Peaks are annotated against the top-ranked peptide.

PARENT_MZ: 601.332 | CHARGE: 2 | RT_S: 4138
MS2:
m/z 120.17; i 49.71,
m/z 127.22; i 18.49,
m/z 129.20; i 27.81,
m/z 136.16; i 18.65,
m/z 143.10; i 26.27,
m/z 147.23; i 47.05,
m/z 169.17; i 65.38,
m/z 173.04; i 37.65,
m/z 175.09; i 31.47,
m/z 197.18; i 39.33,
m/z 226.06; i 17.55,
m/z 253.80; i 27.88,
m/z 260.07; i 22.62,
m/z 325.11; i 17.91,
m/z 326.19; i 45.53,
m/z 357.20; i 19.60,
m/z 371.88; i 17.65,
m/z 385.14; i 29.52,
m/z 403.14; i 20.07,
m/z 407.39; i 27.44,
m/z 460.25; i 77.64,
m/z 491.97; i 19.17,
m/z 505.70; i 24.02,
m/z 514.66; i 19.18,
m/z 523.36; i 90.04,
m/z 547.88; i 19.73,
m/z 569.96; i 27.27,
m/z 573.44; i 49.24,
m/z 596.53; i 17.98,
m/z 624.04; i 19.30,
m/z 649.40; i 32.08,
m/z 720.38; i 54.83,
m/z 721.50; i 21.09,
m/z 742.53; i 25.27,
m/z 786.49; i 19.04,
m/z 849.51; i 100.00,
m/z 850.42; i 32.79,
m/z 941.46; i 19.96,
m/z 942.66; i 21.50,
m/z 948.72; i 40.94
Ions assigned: imm. F = 120.17 | a2 = 129.20 | y1 = 175.09 | a3 = 226.06 | a4 = 325.11 | y3 = 403.14 | y4 = 460.25 | y9 2+ = 523.36 | y5 = 573.44 | y6 = 720.38 | y6 isotope = 721.50 | b7 = 742.53 | y7 = 849.51 | y7 isotope = 850.42 | y8 = 948.72
Best hit: VGPVEFLGEVR
Match probability: 99%
Molecular formula: C55H88N14O16; Calculated mass: 1200.6503 Da; Explained intensity: 49%; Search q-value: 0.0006; Protein: Protein translocase subunit SecE (secE, A0A2N9ALB9); Position in protein: 65-75; Neutral mass: 1200.649 Da

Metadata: The sample derives from Methylorubrum extorquens PA1. Sample conditions: strain: PA1; material: bacterial cells. Proteolytic enzyme: trypsin. The instrument was Orbitrap Fusion, and the fragmentation method was HCD. Fragment m/z values are accurate only to about 0.5.